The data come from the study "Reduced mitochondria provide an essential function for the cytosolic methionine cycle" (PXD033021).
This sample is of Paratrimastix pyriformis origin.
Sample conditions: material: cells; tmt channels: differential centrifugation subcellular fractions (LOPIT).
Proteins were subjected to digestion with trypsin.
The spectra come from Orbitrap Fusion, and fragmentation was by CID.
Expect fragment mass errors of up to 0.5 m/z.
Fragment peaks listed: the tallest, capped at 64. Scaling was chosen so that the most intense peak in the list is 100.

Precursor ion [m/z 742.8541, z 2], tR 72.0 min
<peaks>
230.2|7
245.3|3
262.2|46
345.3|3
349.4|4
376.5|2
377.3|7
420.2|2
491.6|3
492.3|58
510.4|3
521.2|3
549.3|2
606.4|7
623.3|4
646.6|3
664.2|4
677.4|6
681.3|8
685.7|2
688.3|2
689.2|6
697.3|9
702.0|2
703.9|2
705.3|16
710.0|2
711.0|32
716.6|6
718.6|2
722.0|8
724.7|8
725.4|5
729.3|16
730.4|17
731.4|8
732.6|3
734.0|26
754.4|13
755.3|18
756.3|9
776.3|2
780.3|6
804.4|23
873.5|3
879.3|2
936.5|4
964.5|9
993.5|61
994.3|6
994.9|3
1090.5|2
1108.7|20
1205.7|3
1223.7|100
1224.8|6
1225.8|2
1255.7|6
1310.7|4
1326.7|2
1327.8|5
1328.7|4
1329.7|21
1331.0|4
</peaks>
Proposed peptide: [TMT6plex]-FN[Deamidated]GGVVC[Carbamidomethyl]GSDSR (confidence 0.99)
Modified residues: a TMT 6/10/11-plex tag on the N-terminus, deamidation on N2 and carbamidomethylation on C7 | Precursor mass error: +0.5 ppm | Intensity explained: 61% | Backbone bonds with an ion: 8 of 11 | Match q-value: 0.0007 | Taxon: Paratrimastix pyriformis | Neutral mass: 1483.694 Da | Order not fixed by the main ion series: F1-N2, G8-D10
Assignments:
<peaks>
230.2|7 none
245.3|3 y2-NH3
262.2|46 y2
345.3|3 none
349.4|4 a1
376.5|2 none
377.3|7 none
420.2|2 none
491.6|3 none
492.3|58 b2
510.4|3 none
521.2|3 none
549.3|2 b3
606.4|7 b4
623.3|4 none
646.6|3 none
664.2|4 none
677.4|6 a5
681.3|8 y6
685.7|2 none
688.3|2 b5-NH3
689.2|6 none
697.3|9 none
702.0|2 none
703.9|2 none
705.3|16 b5
710.0|2 none
711.0|32 none
716.6|6 none
718.6|2 none
722.0|8 none
724.7|8 none
725.4|5 none
729.3|16 none
730.4|17 none
731.4|8 none
732.6|3 none
734.0|26 p-H2O^2
754.4|13 none
755.3|18 none
756.3|9 none
776.3|2 none
780.3|6 y7
804.4|23 b6
873.5|3 none
879.3|2 y8
936.5|4 none
964.5|9 b7
993.5|61 y10
994.3|6 y10 iso1
994.9|3 none
1090.5|2 none
1108.7|20 b9 or y11
1205.7|3 b10-H2O
1223.7|100 b10
1224.8|6 b10 iso1
1225.8|2 none
1255.7|6 none
1310.7|4 b11
1326.7|2 none
1327.8|5 none
1328.7|4 none
1329.7|21 none
1331.0|4 none
</peaks>